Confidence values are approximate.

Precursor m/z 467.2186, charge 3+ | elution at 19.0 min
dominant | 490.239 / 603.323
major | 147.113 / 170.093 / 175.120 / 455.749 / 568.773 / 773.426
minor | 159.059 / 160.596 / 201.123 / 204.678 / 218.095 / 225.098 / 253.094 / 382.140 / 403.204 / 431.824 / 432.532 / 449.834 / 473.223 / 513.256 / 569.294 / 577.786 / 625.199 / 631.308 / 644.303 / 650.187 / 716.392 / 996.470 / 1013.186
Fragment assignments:
  175.12 y1
  403.20 y3
  490.24 y4
  603.32 y5
  716.39 y6
  773.43 y7
  455.75 y8^2
  513.26 y9^2
  577.79 y10^2
  568.77 y10-H2O^2
  218.10 a2
  201.12 int. LS
  225.10 int. DH-CO
  253.09 int. DH
  382.14 int. EDH
Candidate peptides:
  NMEDHGILSNNR - 0.99
PTMs: none | Formula: C55H90N20O21S | Calculated mass: 1398.6310 Da | Matched intensity: 63% | Bonds covered: 9 of 11 | Observed mass: 1398.634 Da

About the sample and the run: Digestion of the proteins employed trypsin. Fragmentation = HCD.